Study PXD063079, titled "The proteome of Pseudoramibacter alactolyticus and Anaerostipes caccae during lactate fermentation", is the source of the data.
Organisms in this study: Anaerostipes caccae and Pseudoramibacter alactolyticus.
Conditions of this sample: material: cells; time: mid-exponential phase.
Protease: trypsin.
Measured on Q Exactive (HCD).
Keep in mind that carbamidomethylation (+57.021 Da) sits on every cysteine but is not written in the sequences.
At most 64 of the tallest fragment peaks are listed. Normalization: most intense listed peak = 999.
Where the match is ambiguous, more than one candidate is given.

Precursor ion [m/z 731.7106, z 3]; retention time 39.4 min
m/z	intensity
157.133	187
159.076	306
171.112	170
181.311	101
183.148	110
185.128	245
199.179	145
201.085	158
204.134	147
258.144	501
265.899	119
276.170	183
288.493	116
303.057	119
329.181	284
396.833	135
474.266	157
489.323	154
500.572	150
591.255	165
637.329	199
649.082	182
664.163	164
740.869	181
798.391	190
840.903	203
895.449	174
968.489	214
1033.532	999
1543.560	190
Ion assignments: 204.13 is y2 +GK | 474.27 is y5 +QAA | 637.33 is y6 +Y | 1033.53 is y10 | 740.87 is y14^2 | 968.49 is y19^2 | 159.08 is b2 +SA | 258.14 is b3 +V | 329.18 is b4 +A | 157.13 is int. AL-CO | 171.11 is int. AV | 185.13 is int. AL | 201.09 is int. AE | 276.17 is int. FK
Best candidate: SAVALAEAN[Deamidated]GFKPLADYQAAGK
Estimated confidence: 85%
Calculated mass: 2192.1113 Da
Matched intensity: 62%
Source protein: M18 family aminopeptidase (HMP0721_0845, E6MFT4)
Position in protein: 54-75
Organism: Pseudoramibacter alactolyticus
Residues whose order the peaks leave open: S1-A2, L5-A8, N9-K12, P13-D16, Q18-A20, G21-K22